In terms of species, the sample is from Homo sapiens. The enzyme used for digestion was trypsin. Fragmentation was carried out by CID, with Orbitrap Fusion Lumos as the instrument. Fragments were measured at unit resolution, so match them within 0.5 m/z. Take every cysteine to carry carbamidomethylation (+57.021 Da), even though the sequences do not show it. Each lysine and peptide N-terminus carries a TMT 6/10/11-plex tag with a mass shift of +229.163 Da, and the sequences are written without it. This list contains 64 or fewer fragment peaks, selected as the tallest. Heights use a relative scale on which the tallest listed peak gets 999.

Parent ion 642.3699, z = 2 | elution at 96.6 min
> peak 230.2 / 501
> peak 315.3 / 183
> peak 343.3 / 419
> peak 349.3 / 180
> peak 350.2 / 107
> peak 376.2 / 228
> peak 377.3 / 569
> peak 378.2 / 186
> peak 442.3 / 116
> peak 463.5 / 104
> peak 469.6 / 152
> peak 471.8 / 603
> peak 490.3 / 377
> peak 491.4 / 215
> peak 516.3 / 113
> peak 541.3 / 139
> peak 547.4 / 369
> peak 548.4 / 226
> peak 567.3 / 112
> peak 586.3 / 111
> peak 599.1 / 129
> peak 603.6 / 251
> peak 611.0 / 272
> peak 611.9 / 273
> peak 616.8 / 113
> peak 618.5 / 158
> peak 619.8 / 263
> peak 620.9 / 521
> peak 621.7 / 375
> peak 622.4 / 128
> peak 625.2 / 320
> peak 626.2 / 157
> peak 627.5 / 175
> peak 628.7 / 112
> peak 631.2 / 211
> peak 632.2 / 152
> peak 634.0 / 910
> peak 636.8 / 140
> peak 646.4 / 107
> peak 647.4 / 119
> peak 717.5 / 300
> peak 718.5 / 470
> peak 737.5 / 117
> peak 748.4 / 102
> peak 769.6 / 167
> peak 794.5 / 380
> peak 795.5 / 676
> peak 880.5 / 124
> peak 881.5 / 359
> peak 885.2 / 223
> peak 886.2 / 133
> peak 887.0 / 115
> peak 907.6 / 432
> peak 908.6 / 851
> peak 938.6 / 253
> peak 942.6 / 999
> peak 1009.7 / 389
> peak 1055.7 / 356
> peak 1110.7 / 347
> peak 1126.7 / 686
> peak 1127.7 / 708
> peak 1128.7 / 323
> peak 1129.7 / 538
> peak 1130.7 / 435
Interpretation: FLGVAYGATR
Reliability: 99%
Calculated mass: 1282.7237 Da
Precursor mass error: +1.2 ppm
Explained intensity: 18%
Bond coverage: 6 of 9
Source protein: ATP synthase F(0) complex subunit e, mitochondrial (ATP5ME, P56385)
Neutral mass: 1282.725 Da
Order not shown by the fragments: G7-R10
Fragment ions: 567.3 = y5, 737.5 = y7, 794.5 = y8, 907.6 = y9, 377.3 = b1, 490.3 = b2, 547.4 = b3, 646.4 = b4, 717.5 = b5, 880.5 = b6, 349.3 = a1, 618.5 = a4, 378.2 = b1 M+1